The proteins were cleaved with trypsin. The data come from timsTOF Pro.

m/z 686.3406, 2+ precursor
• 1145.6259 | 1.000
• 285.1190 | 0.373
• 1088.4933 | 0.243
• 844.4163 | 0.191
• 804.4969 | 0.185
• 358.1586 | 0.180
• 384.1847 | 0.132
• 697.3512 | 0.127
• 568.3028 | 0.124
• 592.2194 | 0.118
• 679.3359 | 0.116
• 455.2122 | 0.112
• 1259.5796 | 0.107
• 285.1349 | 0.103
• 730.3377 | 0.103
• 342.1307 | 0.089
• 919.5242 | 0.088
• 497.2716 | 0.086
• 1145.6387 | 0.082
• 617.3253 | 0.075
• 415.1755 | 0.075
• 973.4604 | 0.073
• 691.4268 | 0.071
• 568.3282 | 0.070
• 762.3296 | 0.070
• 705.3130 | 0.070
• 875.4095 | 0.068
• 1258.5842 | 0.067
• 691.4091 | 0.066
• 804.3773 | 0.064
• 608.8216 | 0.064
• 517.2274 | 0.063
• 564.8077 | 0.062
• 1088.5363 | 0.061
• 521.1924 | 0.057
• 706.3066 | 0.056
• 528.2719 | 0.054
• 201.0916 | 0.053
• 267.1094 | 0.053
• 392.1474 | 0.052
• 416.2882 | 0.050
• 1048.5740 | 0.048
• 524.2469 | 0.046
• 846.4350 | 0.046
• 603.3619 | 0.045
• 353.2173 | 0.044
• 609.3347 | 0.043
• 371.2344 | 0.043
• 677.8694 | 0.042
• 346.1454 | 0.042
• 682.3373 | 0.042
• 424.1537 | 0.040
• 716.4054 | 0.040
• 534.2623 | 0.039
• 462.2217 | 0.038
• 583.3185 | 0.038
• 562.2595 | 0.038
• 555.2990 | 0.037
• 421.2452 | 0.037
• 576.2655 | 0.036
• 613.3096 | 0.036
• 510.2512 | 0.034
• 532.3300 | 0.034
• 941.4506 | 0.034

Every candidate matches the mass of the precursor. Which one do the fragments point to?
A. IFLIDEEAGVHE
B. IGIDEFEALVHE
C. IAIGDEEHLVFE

IGIDEFEALVHE, labeled B.

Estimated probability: 99%
Ions assigned: [(267.1094, "y2-H2O"), (285.1190, "y2"), (358.1586, "int IDE"), (384.1847, "y3"), (392.1474, "int DEF"), (497.2716, "y4"), (510.2512, "b5-H2O"), (528.2719, "b5"), (568.3028, "y5"), (679.3359, "y6-H2O"), (697.3512, "y6"), (804.3773, "b7"), (844.4163, "y7"), (875.4095, "b8"), (973.4604, "y8"), (1088.4933, "y9"), (1258.5842, "y11")]